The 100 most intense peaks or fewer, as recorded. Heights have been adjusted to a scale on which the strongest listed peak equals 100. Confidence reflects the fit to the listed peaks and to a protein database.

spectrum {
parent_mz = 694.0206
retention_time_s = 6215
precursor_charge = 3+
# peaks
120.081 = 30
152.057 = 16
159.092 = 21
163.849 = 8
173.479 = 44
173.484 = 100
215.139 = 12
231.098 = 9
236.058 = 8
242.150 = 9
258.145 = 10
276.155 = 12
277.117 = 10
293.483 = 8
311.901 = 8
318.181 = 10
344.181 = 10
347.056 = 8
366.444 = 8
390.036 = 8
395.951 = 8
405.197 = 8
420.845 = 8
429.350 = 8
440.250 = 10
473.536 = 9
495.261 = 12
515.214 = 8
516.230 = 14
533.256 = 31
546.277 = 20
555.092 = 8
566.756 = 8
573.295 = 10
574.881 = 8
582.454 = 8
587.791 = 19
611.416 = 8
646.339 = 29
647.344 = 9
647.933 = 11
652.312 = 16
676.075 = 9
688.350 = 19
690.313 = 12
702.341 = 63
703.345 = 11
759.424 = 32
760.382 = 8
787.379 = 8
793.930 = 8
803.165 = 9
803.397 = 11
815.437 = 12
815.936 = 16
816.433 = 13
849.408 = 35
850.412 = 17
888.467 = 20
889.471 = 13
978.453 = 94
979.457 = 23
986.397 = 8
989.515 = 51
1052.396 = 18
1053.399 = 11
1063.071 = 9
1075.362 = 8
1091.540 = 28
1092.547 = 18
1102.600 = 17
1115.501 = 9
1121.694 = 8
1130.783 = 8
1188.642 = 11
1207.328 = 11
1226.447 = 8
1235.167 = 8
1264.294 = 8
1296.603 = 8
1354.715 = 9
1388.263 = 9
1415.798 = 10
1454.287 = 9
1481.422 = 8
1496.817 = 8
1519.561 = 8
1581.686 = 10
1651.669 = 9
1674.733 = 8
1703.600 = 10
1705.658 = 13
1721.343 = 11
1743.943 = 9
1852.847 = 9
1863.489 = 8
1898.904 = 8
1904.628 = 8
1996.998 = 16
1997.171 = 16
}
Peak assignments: 276.155 = y2 +EK, 405.197 = y3 +E, 533.256 = y4 +Q, 646.339 = y5 +L, 759.424 = y6 +L, 888.467 = y7 +E, 989.515 = y8 +T, 495.261 = y8²⁺, 1102.600 = y9 +L, 573.295 = b5, 702.341 = b6 +E, 849.408 = b7 +F, 978.453 = b8 +E, 1091.540 = b9 +L, 546.277 = b9²⁺, 258.145 = y2-H2O, 516.230 = y4-NH3, 587.791 = b10-H2O²⁺, 652.312 = b11-H2O²⁺, 688.350 = prec-NH3³⁺, 344.181 = int(ELT), 120.081 = imm F, 647.344 = y5 13C, 703.345 = b6 13C, 850.412 = b7 13C, 889.471 = y7 13C, 979.457 = b8 13C, 1092.547 = b9 13C
ID: RLSESEFELTELLQEEK (0.99)
Matched intensity: 45%
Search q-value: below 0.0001

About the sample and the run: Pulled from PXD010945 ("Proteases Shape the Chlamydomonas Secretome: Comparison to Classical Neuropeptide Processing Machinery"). Species sampled: Chlamydomonas reinhardtii. Digestion: trypsin. Note that the data were acquired on Orbitrap Fusion with HCD fragmentation.